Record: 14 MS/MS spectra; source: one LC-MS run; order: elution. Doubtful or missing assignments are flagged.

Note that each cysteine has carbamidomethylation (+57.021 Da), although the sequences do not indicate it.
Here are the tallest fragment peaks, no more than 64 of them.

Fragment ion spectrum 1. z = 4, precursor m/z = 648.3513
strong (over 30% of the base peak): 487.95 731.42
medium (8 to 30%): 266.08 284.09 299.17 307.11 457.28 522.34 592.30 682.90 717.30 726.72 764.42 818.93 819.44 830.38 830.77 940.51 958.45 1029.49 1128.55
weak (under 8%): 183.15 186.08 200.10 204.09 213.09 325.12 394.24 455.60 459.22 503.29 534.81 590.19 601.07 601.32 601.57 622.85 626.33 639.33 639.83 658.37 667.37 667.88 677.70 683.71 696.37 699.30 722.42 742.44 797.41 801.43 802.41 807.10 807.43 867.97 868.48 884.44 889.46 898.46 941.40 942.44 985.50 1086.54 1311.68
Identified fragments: 200.10 [int AQ], 213.09 [int DP], 299.17 [b3], 394.24 [b4-H2O], 455.60 [y13^3], 457.28 [y5], 487.95 [y14^3], 522.34 [int PPAKK], 534.81 [y10^2], 682.90 [y13^2], 683.71 [y20^3], 722.42 [y14-H2O^2], 726.72 [y21^3], 731.42 [y14^2], 764.42 [y22^3], 807.10 [y23^3], 807.43 [y23^3 M+1], 830.77 [y24^3], 867.97 [y17^2], 940.51 [y9], 1128.55 [b11]
Top candidate: VAQLEEGKSADPPAKKPEEKPAAAK at M+1 - strong
Theoretical neutral mass: 2588.3810 Da | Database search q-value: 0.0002 | Order not fixed by the main ion series: E6-K8, S9-D11, P13-K15, P17-K20, P21-K25

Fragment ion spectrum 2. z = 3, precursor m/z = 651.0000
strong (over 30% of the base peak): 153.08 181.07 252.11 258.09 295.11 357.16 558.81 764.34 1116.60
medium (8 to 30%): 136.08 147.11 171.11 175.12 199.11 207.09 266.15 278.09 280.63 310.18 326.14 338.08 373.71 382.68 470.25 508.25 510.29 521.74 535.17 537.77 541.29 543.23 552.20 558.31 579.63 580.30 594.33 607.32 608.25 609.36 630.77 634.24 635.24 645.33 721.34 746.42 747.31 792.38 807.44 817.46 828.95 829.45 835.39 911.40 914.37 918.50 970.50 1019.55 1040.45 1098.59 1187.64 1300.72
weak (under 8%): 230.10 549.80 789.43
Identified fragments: 136.08 [immonium Y], 147.11 [y1], 153.08 [a1], 171.11 [int PT-CO], 181.07 [b1], 199.11 [int PT], 230.10 [int PC-CO], 258.09 [int PC], 278.09 [b2-NH3], 295.11 [b2], 310.18 [y2], 326.14 [b5^2], 357.16 [int PCV], 373.71 [y6^2], 382.68 [b6^2], 470.25 [int PCVL], 508.25 [b9-H2O^2], 510.29 [y4], 535.17 [b4-NH3], 549.80 [y10-H2O^2], 552.20 [b4], 558.81 [y10^2], 594.33 [y11^2], 607.32 [int PTTAHV], 609.36 [y5], 634.24 [b5-NH3], 645.33 [prec-NH3^3], 746.42 [y6], 764.34 [b6], 817.46 [y7], 828.95 [y15^2], 829.45 [y15^2 M+1], 835.39 [b7], 918.50 [y8], 1019.55 [y9], 1098.59 [y10-H2O], 1116.60 [y10], 1187.64 [y11], 1300.72 [y12]
Top candidate: (carb)-HNPCVLAPTTAHVSLYK - strong
Theoretical neutral mass: 1949.9782 Da | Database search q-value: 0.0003 | Order not fixed by the main ion series: P3-C4, S14-L15

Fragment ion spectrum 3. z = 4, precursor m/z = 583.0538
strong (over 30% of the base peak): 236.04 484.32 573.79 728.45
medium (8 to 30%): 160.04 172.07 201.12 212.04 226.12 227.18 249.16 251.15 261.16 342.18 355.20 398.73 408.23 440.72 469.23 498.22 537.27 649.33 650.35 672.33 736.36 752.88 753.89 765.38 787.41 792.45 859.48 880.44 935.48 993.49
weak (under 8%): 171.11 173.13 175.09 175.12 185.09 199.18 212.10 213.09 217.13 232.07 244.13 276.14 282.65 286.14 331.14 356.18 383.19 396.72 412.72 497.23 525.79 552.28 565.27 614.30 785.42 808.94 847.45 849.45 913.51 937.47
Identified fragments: 175.12 [y1], 356.18 [b6^2], 412.72 [b7^2], 484.32 [y4], 614.30 [b5], 728.45 [y6], 752.88 [y13^2], 859.48 [y7]
Top candidate: SKHNFPIGDESEKMPFPVIR at M+1 - strong
Theoretical neutral mass: 2327.1732 Da | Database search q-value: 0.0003 | Order not fixed by the main ion series: S1-F5, G8-K13, P15-F16, P17-I19

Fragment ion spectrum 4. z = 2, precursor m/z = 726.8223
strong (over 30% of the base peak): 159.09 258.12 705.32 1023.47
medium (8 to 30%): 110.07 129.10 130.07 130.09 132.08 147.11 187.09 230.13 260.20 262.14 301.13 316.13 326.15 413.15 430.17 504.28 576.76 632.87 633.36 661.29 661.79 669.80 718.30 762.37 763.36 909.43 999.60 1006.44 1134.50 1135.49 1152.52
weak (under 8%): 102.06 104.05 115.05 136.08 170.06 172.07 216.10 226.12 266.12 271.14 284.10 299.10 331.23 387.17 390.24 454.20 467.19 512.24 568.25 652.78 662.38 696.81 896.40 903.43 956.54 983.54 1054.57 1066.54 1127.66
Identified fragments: 102.06 [immonium E], 115.05 [b1], 129.10 [y1-H2O], 130.09 [y1-NH3], 147.11 [y1], 159.09 [immonium W], 262.14 [y2], 301.13 [b2], 316.13 [int WE], 390.24 [y3], 430.17 [b3], 504.28 [y4], 512.24 [y8^2], 568.25 [y9-NH3^2], 576.76 [y9^2], 661.29 [y10-NH3^2], 661.79 [y10-NH3^2 M+1], 669.80 [y10^2], 718.30 [prec-NH3^2], 762.37 [y6], 909.43 [y7], 1006.44 [y8-NH3], 1023.47 [y8], 1134.50 [y9-H2O], 1135.49 [y9-NH3], 1152.52 [y9]
Top candidate: (carb)-AWENFEENKDK - moderate

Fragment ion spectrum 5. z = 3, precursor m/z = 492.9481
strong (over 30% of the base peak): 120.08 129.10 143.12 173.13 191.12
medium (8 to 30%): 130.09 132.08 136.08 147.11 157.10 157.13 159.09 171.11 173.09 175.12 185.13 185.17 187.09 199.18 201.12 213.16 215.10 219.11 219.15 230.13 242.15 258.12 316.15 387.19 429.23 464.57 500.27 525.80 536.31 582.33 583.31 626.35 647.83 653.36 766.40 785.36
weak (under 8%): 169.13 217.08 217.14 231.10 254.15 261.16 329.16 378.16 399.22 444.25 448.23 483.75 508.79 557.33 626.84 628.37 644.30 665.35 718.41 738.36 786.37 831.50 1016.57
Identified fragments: 120.08 [immonium F], 129.10 [y1-H2O], 130.09 [y1-NH3], 143.12 [a2], 147.11 [y1], 171.11 [b2], 242.15 [b3], 261.16 [y2], 500.27 [y9-NH3^2], 508.79 [y9^2], 582.33 [y10^2], 653.36 [y12^2], 718.41 [y6], 831.50 [y7], 1016.57 [y9]
Top candidate: GIAAFGQLTDKLNK at M+1 - very strong
Theoretical neutral mass: 1474.8144 Da | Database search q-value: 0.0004 | Order not fixed by the main ion series: G1-I2, G6-Q7, T9-L12

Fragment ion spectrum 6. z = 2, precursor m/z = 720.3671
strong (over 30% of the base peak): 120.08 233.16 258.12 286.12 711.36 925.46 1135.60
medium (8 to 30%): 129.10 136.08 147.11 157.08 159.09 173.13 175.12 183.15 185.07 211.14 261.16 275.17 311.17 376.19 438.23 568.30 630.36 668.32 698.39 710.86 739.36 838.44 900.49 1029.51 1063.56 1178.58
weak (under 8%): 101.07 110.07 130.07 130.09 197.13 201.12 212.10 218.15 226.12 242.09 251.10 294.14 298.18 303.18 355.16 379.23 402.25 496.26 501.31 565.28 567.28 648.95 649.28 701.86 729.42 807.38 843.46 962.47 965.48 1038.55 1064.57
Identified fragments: 101.07 [immonium Q], 120.08 [immonium F], 136.08 [immonium Y], 175.12 [y1], 233.16 [a2], 261.16 [b2], 303.18 [y2], 376.19 [b3], 402.25 [y3], 501.31 [y4], 630.36 [y5], 710.86 [prec-H2O^2], 711.36 [prec-NH3^2], 729.42 [y6], 900.49 [y8], 1063.56 [y9], 1178.58 [y10]
Top candidate: FIDYGNVEVVQR at M+1 - very strong
Theoretical neutral mass: 1437.7252 Da | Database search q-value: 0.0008 | Order not fixed by the main ion series: F1-I2, G5-N6

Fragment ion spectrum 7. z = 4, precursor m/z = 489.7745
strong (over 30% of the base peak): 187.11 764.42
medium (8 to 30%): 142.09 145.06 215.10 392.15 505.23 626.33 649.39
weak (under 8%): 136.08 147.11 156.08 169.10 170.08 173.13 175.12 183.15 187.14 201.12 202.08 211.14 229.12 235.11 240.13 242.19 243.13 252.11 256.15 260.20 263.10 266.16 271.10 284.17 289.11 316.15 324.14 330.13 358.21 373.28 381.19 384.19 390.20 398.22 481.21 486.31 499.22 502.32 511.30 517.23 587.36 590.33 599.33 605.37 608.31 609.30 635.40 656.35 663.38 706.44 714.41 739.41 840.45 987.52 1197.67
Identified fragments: 145.06 [b2], 147.11 [y1], 202.08 [b3], 256.15 [y4^2], 266.16 [y2-H2O], 271.10 [b4-H2O], 284.17 [y2], 289.11 [b4], 316.15 [int SLD], 358.21 [int PLF], 381.19 [y3-NH3], 384.19 [b5-H2O], 398.22 [y3], 486.31 [int KPLF], 499.22 [b6-H2O], 511.30 [y4], 517.23 [b6], 590.33 [y10-H2O^2], 599.33 [y10^2], 608.31 [y5-H2O], 609.30 [y5-NH3], 626.33 [y5], 663.38 [y11^2], 739.41 [y6], 840.45 [y7], 987.52 [y8], 1197.67 [y10]
Top candidate: SGGSLDIKPLFTIDINHK at M+1 - strong
Theoretical neutral mass: 1954.0524 Da | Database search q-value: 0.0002 | Order not fixed by the main ion series: S1-G2, L5-D6, P9-L10

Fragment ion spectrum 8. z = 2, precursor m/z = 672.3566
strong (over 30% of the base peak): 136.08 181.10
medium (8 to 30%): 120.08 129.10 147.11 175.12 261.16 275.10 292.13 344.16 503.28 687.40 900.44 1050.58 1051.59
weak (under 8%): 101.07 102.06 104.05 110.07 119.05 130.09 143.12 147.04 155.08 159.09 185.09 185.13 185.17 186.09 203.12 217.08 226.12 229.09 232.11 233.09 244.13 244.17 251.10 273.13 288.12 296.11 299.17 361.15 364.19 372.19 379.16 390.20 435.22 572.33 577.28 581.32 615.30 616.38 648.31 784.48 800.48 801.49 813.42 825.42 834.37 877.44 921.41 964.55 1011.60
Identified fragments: 101.07 [immonium Q], 102.06 [immonium E], 129.10 [y1-H2O], 130.09 [y1-NH3], 136.08 [immonium Y], 147.11 [y1], 185.13 [int LA], 244.13 [y2-NH3], 251.10 [int SY], 261.16 [y2], 275.10 [b2-NH3], 292.13 [b2], 361.15 [b3-H2O], 364.19 [int SYL], 372.19 [y3-H2O], 379.16 [b3], 390.20 [y3], 435.22 [int SYLA], 503.28 [y4], 687.40 [y6], 800.48 [y7], 801.49 [y7 M+1], 1050.58 [y9], 1051.59 [y9 M+1]
Top candidate: YQSYLAILENK at M+2 - very strong
Theoretical neutral mass: 1340.6976 Da | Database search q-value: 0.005 | Order not fixed by the main ion series: Y1-Q2, A6-I7

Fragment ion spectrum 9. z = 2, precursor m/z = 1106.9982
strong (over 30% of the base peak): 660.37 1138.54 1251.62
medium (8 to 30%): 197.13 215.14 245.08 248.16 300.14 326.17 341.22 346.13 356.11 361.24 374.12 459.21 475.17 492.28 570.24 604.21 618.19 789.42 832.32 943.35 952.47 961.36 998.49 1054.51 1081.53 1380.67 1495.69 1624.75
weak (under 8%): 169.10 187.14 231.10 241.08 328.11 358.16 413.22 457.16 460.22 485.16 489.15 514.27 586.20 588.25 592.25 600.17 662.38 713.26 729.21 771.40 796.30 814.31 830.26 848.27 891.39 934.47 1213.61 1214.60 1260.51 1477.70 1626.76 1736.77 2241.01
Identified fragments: 169.10 [int PA], 187.14 [a2], 197.13 [b2-H2O], 215.14 [b2], 231.10 [int TE], 245.08 [int ED], 248.16 [y2], 300.14 [int PAM], 326.17 [b3-H2O], 328.11 [int TED-H2O], 346.13 [int TED], 356.11 [int EDE-H2O], 358.16 [int DEL], 361.24 [y3], 374.12 [int EDE], 413.22 [int PAML], 459.21 [b4], 475.17 [int TEDE], 489.15 [int DEED], 492.28 [y4], 514.27 [int PAMLT], 570.24 [b5-H2O], 588.25 [b5], 660.37 [y6], 771.40 [y7-H2O], 789.42 [y7], 814.31 [b7-H2O], 832.32 [b7], 934.47 [y8-H2O], 943.35 [b8-H2O], 952.47 [y8], 961.36 [b8], 1081.53 [y9], 1138.54 [y10], 1251.62 [y11], 1260.51 [b11], 1380.67 [y12], 1477.70 [y13-H2O], 1495.69 [y13], 1624.75 [y14], 1736.77 [y15-NH3]
Top candidate: ITEDEEDELGEYEPAMLTK at M+1 - very strong
Theoretical neutral mass: 2210.9777 Da | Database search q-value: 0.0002 | Order not fixed by the main ion series: I1-T2, E3-D4, P14-A15, T18-K19

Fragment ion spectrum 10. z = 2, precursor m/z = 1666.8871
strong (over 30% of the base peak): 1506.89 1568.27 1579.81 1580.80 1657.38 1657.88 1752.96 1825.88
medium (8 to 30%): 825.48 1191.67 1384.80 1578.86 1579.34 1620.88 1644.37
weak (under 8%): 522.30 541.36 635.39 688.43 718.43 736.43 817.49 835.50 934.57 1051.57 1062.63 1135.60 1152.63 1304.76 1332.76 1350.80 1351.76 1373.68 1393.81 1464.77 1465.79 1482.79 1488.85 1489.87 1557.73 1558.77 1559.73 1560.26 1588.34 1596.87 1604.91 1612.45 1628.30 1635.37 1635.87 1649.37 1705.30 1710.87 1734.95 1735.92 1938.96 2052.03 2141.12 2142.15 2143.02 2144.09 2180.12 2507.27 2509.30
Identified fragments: 522.30 [b5], 541.36 [y4], 635.39 [b6], 688.43 [y5], 718.43 [b7-H2O], 736.43 [b7], 817.49 [b8-H2O], 825.48 [y6], 835.50 [b8], 934.57 [b9], 1051.57 [y8], 1062.63 [b10], 1152.63 [y9], 1191.67 [b11], 1304.76 [b12], 1393.81 [y11], 1464.77 [b13], 1489.87 [y12-NH3], 1506.89 [y12], 1579.34 [b27^2], 1579.81 [b14], 1604.91 [y13-NH3], 1657.38 [prec-H2O^2], 1657.88 [prec-NH3^2], 1710.87 [b15], 1734.95 [y14-H2O], 1735.92 [y14-NH3], 1752.96 [y14], 1825.88 [b16], 1938.96 [b17], 2052.03 [b18], 2141.12 [y17], 2180.12 [b19], 2507.27 [b22]
Top candidate: VTLAHLTVVQELCDMDLLKTPEHFPIRR at M+1 - very strong
Theoretical neutral mass: 3330.7581 Da | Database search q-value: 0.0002 | Order not fixed by the main ion series: V1-H5, P21-E22, P25-R27

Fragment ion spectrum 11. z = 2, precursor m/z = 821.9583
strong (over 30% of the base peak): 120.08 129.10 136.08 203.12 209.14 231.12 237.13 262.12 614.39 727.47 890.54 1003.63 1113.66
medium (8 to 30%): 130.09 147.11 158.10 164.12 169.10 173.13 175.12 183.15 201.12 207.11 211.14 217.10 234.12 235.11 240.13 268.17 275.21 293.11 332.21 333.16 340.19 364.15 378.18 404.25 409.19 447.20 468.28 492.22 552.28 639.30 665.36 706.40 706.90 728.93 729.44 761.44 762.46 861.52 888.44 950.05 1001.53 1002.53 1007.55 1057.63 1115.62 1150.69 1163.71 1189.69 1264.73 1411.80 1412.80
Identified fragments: 120.08 [immonium F], 129.10 [y1-H2O], 130.09 [y1-NH3], 136.08 [immonium Y], 147.11 [y1], 183.15 [int LP-CO], 203.12 [a2], 211.14 [int LP], 231.12 [b2], 234.12 [int FN-CO], 262.12 [int FN], 275.21 [y2], 378.18 [b3], 404.25 [y3], 409.19 [int FNF], 468.28 [int PIEK], 492.22 [b4], 614.39 [y5], 639.30 [b5], 706.40 [y11^2], 706.90 [y11^2 M+1], 727.47 [y6], 890.54 [y7], 1003.63 [y8], 1150.69 [y9], 1264.73 [y10], 1411.80 [y11], 1412.80 [y11 M+1]
Top candidate: MVFNFLYLPIEKK at M+1 - very strong
Theoretical neutral mass: 1640.9000 Da | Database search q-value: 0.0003 | Order not fixed by the main ion series: M1-V2, P9-I10

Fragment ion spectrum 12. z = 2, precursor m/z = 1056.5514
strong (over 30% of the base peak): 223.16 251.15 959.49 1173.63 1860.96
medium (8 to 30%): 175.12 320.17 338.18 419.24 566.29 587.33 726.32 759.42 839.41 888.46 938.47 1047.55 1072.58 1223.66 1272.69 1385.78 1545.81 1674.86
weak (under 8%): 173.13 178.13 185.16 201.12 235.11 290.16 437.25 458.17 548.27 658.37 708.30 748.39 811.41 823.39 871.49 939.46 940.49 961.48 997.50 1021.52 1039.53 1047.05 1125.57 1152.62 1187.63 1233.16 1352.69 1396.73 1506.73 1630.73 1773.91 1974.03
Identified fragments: 173.13 [int LS-CO], 175.12 [y1], 201.12 [int LS], 223.16 [a2], 251.15 [b2], 320.17 [b3-H2O], 338.18 [b3], 419.24 [y3], 437.25 [b4], 548.27 [b5-H2O], 566.29 [b5], 587.33 [y5], 658.37 [y6], 708.30 [b6-H2O], 726.32 [b6], 759.42 [y7], 811.41 [b15^2], 839.41 [b7], 888.46 [y8], 938.47 [b8], 959.49 [y9], 1021.52 [b9-H2O], 1039.53 [b9], 1047.05 [prec-H2O^2], 1047.55 [prec-NH3^2], 1072.58 [y10], 1152.62 [b10], 1173.63 [y11], 1223.66 [b11], 1272.69 [y12], 1352.69 [b12], 1385.78 [y13], 1545.81 [y14], 1674.86 [y15], 1773.91 [y16], 1860.96 [y17], 1974.03 [y18]
Top candidate: HLSVECIVTLAETAPAMIR at M+1 - very strong
Theoretical neutral mass: 2110.0915 Da | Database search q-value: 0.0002 | Order not fixed by the main ion series: M17-I18

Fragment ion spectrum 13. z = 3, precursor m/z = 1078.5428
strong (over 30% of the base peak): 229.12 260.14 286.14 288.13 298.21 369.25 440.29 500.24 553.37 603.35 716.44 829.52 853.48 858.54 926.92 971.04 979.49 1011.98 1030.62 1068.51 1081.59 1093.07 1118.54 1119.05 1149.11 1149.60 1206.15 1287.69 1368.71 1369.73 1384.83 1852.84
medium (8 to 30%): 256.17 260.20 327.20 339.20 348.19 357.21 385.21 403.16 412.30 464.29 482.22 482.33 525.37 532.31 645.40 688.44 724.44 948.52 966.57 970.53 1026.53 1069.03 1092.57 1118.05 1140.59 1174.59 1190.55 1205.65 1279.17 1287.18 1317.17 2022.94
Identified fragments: 229.12 [b2], 286.14 [b3], 357.21 [a4], 385.21 [b4], 482.22 [b5-H2O], 500.24 [b5], 926.92 [y15^2], 1011.98 [y17^2], 1118.05 [y19^2], 1174.59 [y20^2], 1190.55 [y9], 1317.17 [y23^2], 1852.84 [y15], 2022.94 [y17]
Top candidate: VEGVDVGDLIVLGLPYATTESEMKEYFTR at M+2 - strong
Theoretical neutral mass: 3230.6057 Da | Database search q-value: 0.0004 | Order not fixed by the main ion series: V1-E2, G7-L9, V11-L12, G13-L14, P15-E20, S21-R29

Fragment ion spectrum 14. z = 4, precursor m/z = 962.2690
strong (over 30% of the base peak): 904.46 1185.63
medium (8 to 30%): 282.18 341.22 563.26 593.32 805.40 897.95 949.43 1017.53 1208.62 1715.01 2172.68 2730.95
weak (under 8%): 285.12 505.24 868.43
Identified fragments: 282.18 [int LPA], 341.22 [b3], 563.26 [y5], 593.32 [y11^2], 805.40 [y7], 904.46 [y8], 1017.53 [y9], 1185.63 [y11], 1208.62 [b22-NH3^2]
Top candidate: LNIISNLDCVNQVIGVHQLSQSLLPAIVELAEDTK at M+2 - weak

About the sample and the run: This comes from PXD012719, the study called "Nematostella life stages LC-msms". The sample originates from Nematostella vectensis. Protease used: trypsin. Instrument used: Q Exactive. Fragmentation used: HCD.